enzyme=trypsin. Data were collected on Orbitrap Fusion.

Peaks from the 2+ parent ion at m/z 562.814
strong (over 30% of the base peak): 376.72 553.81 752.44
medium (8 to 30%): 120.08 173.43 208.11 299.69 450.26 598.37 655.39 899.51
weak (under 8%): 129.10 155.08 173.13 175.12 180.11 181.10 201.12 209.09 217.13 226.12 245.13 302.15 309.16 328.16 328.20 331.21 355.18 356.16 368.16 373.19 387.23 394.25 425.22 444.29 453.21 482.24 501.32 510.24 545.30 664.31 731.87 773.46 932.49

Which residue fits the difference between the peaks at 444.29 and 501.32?
A difference of 57.03 is observed; it matches glycine (G), residue mass 57.02.

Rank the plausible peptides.
QPFPGPGLGVR (0.99)

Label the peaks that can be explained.
y1: 175.12
y3: 331.21
y4: 444.29
y5: 501.32
y6: 598.37
y6++: 299.69
y7: 655.39
y7++: 328.20
y8: 752.44
y8++: 376.72
y9: 899.51
y9++: 450.26
b2: 226.12
b3: 373.19
b2-H2O: 208.11
b2-NH3: 209.09
b3-H2O: 355.18
b3-NH3: 356.16
b4-NH3: 453.21
b5-NH3: 510.24
b7-NH3: 664.31
b10-H2O: 932.49
parent-H2O++: 553.81
internal PG: 155.08
internal PF-CO: 217.13
internal PF: 245.13
internal FPG: 302.15
internal PGPG: 309.16
imm F: 120.08

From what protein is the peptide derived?
GMP synthase [glutamine-hydrolyzing] (guaA, A0A3E2VPW0, Enterocloster citroniae), residues 389 to 399; number of other genes with the same peptide: 3.

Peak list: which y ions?
y1, y3, y4, y5, y6, y7, y8 and y9.

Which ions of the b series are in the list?
b2 and b3.

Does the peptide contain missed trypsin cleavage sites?
No missed sites.